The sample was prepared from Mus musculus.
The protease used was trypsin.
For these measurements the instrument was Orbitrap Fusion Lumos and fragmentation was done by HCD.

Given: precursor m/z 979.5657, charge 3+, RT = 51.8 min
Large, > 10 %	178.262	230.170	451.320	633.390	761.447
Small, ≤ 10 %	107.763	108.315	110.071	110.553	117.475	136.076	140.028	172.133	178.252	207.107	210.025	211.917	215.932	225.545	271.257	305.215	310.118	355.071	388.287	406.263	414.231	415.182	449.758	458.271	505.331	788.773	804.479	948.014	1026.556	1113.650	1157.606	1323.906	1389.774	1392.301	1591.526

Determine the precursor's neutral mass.
Neutral mass = 3 × (m/z − 1.00728) = 2935.675 Da.

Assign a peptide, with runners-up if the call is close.
[+304.2071]-TVQQHQMVNQALK[+304.2071]EEIK[+304.2071]
Assignment confidence: 99%

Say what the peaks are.
110.071 [imm H], 305.215 [whole tag], 406.263 [b(1)], 449.758 [b(5)^2], 451.320 [y(1)], 505.331 [b(2)], 633.390 [b(3)], 761.447 [b(4)], 804.479 [y(4)-18], 1026.556 [b(6)], 1157.606 [b(7)]

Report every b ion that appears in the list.
b1, b2, b3, b4, b5, b6 and b7.

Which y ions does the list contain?
y1.